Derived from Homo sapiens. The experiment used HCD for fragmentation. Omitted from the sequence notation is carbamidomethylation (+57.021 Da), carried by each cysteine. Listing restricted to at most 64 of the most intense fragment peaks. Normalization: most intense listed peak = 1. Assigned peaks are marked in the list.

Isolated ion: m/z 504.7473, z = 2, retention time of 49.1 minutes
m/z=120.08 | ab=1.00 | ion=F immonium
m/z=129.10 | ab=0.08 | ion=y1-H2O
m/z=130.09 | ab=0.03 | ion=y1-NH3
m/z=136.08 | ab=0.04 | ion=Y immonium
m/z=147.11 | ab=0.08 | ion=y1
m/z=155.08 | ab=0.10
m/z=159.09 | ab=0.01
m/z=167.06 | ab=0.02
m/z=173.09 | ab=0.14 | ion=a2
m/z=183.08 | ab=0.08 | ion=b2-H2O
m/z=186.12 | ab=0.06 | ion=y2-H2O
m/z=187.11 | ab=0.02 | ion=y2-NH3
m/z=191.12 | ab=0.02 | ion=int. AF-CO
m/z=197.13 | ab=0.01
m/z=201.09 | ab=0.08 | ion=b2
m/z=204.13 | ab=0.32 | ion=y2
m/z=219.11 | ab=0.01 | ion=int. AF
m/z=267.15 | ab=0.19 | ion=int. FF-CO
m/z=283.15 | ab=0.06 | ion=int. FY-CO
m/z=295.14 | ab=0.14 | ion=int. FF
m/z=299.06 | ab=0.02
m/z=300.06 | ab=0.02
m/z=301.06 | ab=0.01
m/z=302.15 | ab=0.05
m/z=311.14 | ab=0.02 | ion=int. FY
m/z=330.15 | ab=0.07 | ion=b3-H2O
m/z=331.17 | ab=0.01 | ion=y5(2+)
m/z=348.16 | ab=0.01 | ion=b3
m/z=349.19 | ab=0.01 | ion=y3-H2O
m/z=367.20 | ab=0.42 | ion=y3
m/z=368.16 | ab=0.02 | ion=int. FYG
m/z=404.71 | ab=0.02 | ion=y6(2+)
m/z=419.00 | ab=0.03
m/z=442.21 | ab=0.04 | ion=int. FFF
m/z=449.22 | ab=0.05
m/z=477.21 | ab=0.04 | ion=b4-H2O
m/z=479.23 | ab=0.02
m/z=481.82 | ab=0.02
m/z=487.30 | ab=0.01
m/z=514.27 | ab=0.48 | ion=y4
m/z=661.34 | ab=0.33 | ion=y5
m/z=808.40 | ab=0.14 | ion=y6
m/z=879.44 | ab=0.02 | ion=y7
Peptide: EAFFFYGK
Est. probability: 99%
PTMs: none
Formula: C52H65N9O12
Mass error: +4.7 ppm
Explained intensity: 92%
Cleavages seen: 7 of 7
Species: Homo sapiens
Neutral mass: 1007.480 Da